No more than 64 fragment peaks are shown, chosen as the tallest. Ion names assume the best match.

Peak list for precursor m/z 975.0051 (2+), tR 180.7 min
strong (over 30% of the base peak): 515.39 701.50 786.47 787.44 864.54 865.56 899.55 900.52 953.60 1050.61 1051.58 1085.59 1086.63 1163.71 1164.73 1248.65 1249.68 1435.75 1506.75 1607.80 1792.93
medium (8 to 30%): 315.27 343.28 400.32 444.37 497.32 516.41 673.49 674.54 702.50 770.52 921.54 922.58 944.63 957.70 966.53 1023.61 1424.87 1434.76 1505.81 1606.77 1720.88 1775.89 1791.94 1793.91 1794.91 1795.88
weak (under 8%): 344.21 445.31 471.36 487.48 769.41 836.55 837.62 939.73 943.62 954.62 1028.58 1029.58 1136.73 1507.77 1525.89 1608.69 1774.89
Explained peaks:
m/z 1506.75: b11-H2O
m/z 1050.61: b7
m/z 899.55: y7
m/z 1163.71: b8
m/z 515.39: b3
m/z 786.47: y6
m/z 1085.59: y9
m/z 701.50: b4
m/z 1248.65: y10
m/z 864.54: b5
m/z 444.37: b2
m/z 343.28: b1
m/z 1434.76: y11
m/z 673.49: a4
m/z 1606.77: y13
m/z 516.41: b3 13C
m/z 1505.81: y12
m/z 921.54: b6
m/z 315.27: a1
m/z 497.32: b3-H2O
m/z 769.41: y6-NH3
m/z 487.48: a3
m/z 836.55: a5
m/z 1028.58: y8
m/z 445.31: b2 13C
m/z 1774.89: b13
m/z 1507.77: b11-H2O 13C
m/z 1029.58: y8 13C
Best match: (tmt)-LTAWYGELPYTYSR [high]
Elemental formula: C90[13C]4H134N19[15N]O25
Monoisotopic mass: 1947.9934 Da
Precursor mass error: +1.2 ppm
Share of listed intensity explained: 42%
Bond coverage: 9 of 13
Protein match: Alpha-ketoglutarate-dependent dioxygenase alkB homolog 3 (ALKBH3, Q96Q83)
Location: 132-145
Measured neutral mass: 1947.996 Da
Order not fixed by the main ion series: P9-S13

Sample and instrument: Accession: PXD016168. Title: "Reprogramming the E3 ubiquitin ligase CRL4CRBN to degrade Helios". Species of origin: Homo sapiens. The sample: run type: fraction series; strain: Jurkat; material: cells; health: T-cell acute lymphoblastic leukemia cell line; time: 4 hours; tmt channels: vehicle (DMSO) x3, ALV1 1 µM, ALV2 1 µM; fraction: 24. Proteolysis was carried out with trypsin. MS/MS on Orbitrap Fusion Lumos, fragmentation by CID. Fragment masses are of low resolution, good to about 0.5 m/z.